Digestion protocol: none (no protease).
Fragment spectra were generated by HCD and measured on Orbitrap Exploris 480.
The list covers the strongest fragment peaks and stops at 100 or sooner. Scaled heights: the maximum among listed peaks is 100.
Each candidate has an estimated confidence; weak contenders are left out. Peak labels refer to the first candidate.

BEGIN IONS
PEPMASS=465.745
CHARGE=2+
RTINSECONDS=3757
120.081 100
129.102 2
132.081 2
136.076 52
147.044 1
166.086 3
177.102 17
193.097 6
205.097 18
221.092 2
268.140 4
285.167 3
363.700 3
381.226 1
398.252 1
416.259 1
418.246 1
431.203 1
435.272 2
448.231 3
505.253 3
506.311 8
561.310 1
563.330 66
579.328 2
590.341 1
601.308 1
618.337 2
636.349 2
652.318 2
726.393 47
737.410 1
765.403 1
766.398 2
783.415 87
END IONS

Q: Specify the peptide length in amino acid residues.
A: It contains 8 residues.

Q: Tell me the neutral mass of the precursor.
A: With 1.00728 as the proton mass, (m/z − 1.00728) × 2 = 929.475 Da.

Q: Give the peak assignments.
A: 166.09 -> y1, 435.27 -> y3, 506.31 -> y4, 563.33 -> y5, 726.39 -> y6, 363.70 -> y6^2, 783.42 -> y7, 205.10 -> b2, 652.32 -> b6, 765.40 -> b7, 418.25 -> y3-NH3, 177.10 -> a2, 737.41 -> a7, 193.10 -> internal-GY-CO, 221.09 -> internal-GY, 285.17 -> internal-GAR, 398.25 -> internal-GARL, 448.23 -> internal-YGAR, 120.08 -> F immonium, 136.08 -> Y immonium

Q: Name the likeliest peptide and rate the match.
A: FGYGARLF (near certain, 99%)